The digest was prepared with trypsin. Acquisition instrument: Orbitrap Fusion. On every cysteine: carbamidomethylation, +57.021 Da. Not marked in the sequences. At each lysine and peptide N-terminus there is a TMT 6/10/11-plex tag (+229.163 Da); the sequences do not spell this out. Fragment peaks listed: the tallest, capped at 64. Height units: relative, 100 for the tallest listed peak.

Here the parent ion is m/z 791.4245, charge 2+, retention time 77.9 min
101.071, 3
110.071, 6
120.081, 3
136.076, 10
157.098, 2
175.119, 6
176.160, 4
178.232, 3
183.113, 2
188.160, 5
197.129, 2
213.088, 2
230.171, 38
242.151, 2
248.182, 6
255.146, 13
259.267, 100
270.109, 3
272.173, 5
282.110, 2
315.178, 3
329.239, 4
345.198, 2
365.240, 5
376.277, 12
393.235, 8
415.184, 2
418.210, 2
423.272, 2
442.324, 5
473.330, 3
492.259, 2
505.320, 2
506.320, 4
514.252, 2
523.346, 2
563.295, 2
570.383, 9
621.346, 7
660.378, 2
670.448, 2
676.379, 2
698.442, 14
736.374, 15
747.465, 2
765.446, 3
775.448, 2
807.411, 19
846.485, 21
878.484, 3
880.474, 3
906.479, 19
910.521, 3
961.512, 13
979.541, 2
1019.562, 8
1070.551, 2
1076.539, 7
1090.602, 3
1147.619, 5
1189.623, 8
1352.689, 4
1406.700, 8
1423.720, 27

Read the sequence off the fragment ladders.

The precursor's neutral mass is 1580.834 Da, given m/z 791.4245 and charge 2+.

y ladder as read from the C-terminus, with water plus a proton (19.018) as the base:
y1 175.119: +156.101 = R
y2 272.173: +97.054 = P
y4 492.259: +220.086 = a gap that fits G + Y (order open)
y5 563.295: +71.036 = A
y6 676.379: +113.084 = L/I
y7 775.448: +99.069 = V
y8 846.485: +71.037 = A
y9 961.512: +115.027 = D
y10 1076.539: +115.027 = D
y11 1189.623: +113.084 = L/I
Remainder from the last y ion to MH+: 392.22 = Y with the terminal +229.16

b series read N-terminus first; origin at a proton (1.007):
b1 393.235: +392.228 = Y with the terminal +229.16
b2 506.320: +113.085 = L/I
b3 621.346: +115.026 = D
b4 736.374: +115.028 = D
b5 807.411: +71.037 = A
b6 906.479: +99.068 = V
b7 1019.562: +113.083 = L/I
b8 1090.602: +71.040 = A
b9 1147.619: +57.017 = G
From the end of the b ladder to the whole peptide (MH+, less water): 416.21 = a gap, left open

Between the cleavages of b 1147.619 and y 272.173, by the precursor mass: 163.06 = Y

Spectrum assigned to YLDDAVLAGYPR (calc. 1580.840 Da). The ladders do not distinguish L from I.

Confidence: 99%
Peak labels: 136.076 (imm. Y), 175.119 (y(1)), 230.171 (cleaved tag), 242.151 (LAG internal), 255.146 (y(2)-NH3), 272.173 (y(2)), 365.240 (a(1)), 393.235 (b(1)), 415.184 (LDDA internal), 418.210 (y(3)-NH3), 492.259 (y(4)), 506.320 (b(2)), 563.295 (y(5)), 621.346 (b(3)), 676.379 (y(6)), 736.374 (b(4)), 775.448 (y(7)), 807.411 (b(5)), 846.485 (y(8)), 878.484 (a(6)), 906.479 (b(6)), 961.512 (y(9)), 1019.562 (b(7)), 1076.539 (y(10)), 1090.602 (b(8)), 1147.619 (b(9)), 1189.623 (y(11))